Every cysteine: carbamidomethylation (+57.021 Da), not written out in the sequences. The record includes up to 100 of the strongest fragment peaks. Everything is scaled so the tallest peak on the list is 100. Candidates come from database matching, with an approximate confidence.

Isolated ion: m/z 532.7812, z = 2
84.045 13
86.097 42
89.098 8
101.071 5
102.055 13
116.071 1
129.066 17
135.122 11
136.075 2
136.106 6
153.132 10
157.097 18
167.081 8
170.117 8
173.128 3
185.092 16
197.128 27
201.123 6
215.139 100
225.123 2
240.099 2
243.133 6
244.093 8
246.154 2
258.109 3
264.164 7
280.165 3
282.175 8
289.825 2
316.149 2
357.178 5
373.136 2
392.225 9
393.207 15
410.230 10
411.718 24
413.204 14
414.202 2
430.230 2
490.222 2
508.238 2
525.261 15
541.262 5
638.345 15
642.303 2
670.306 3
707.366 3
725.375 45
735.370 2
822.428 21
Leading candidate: EIPSLDQEK(+6) - very strong, 99%
Modifications: a heavy SILAC label on K9
Elemental formula: C39[13C]6H75N11O18
Calculated monoisotopic mass: 1063.5493 Da
Protein's organism: Homo sapiens
Matched peaks: 215.139 is a2 | 725.375 is y6 | 86.097 is L/I immonium | 411.718 is y7 2+ | 822.428 is y7 | 157.097 is int(PS-CO) | 185.092 is int(PS) | 525.261 is y4 | 638.345 is y5 | 393.207 is y3-NH3 | 413.204 is int(PSLD) | 84.045 is E-H2O immonium | 102.055 is a1 | 135.122 is y1-H2O | 153.132 is y1 | 410.230 is y3 | 392.225 is y3-H2O | 167.081 is int(PS-H2O) | 244.093 is int(DQ) | 282.175 is y2 | 264.164 is y2-H2O | 243.133 is b2 | 201.123 is int(SL) | 136.106 is y1-NH3 | 541.262 is int(PSLDQ) | 357.178 is int(LDQ) | 101.071 is Q immonium | 173.128 is int(SL-CO) | 670.306 is int(PSLDQE) | 258.109 is int(QE) | 707.366 is y6-H2O | 240.099 is int(QE-H2O) | 225.123 is b2-H2O | 508.238 is y4-NH3 | 316.149 is int(SLD) | 373.136 is int(DQE)

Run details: Species: Homo sapiens. Experimental condition: material: skin, forearm (sun-exposed); extract: cellular fraction (NaCl/CHAPS). The proteins underwent trypsin digestion. Acquisition was done on LTQ Orbitrap Velos.